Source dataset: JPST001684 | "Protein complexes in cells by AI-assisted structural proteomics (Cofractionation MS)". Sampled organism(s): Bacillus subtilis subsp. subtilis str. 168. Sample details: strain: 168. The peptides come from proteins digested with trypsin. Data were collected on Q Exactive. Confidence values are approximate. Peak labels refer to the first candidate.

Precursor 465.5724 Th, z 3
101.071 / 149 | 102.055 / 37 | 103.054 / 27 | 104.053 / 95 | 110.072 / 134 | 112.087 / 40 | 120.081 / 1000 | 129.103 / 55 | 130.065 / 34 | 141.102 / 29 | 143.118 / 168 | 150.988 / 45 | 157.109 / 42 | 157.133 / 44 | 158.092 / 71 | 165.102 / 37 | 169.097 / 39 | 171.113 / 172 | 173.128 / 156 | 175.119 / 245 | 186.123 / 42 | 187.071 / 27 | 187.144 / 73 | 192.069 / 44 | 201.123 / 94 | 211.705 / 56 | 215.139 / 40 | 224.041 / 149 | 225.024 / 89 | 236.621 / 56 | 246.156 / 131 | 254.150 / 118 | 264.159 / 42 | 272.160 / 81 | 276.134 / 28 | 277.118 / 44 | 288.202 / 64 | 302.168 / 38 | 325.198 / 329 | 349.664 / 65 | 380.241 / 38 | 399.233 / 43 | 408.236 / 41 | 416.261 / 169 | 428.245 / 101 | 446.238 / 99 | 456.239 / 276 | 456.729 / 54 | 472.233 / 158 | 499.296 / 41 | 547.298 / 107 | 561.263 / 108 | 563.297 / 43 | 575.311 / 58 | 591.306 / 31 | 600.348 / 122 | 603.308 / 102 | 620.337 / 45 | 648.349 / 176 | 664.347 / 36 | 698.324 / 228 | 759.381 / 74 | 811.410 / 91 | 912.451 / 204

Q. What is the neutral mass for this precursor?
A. Mass (neutral) 1393.695 Da, computed as (m/z − 1.00728) × 3.

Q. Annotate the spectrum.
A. 175.119 is y1 +R, 288.202 is y2 +L, 416.261 is y3 +Q, 547.298 is y4 +M, 648.349 is y5 +T, 325.198 is b3 +RPA, 472.233 is b4 +M(ox), 236.621 is b4 2+, 157.109 is y1-H2O, 158.092 is y1-NH3, 399.233 is y3-NH3, 759.381 is y6-NH3, 408.236 is b4-CH4SO, 101.071 is imm Q, 104.053 is imm M, 112.087 is imm R-NH3, 120.081 is imm F

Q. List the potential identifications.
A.
1. RPAM(ox)FQTMQLR - fairly high
2. RPAMFQTM(ox)QLR - very low